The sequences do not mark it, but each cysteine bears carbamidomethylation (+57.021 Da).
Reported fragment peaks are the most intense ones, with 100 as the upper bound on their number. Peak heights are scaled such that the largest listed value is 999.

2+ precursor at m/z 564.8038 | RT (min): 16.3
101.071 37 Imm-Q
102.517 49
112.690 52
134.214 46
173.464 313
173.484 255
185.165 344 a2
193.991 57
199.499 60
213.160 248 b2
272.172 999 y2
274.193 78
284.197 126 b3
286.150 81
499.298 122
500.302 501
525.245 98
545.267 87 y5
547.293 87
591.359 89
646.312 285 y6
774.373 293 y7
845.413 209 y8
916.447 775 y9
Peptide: LVAAQTGTDPR
ID confidence: confident
Could also be: n/a
Elemental formula: C47H81N15O17; Theoretical neutral mass: 1127.5935 Da; Explained intensity: 64%; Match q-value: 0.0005; Protein: Ubiquitin-like modifier HUB1 (hub1, B6K580); Neutral mass: 1127.593 Da

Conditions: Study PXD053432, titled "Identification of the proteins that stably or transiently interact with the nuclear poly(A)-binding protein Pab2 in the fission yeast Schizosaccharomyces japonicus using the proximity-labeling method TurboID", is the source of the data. Source species: Schizosaccharomyces japonicus. Sample conditions: material: vegetative cells; genotype: parental strain (untagged); treatment: no bait (parental control); extract: streptavidin enrichment of biotinylated proteins. The proteins underwent trypsin digestion. Instrument and fragmentation method: Orbitrap Fusion, HCD.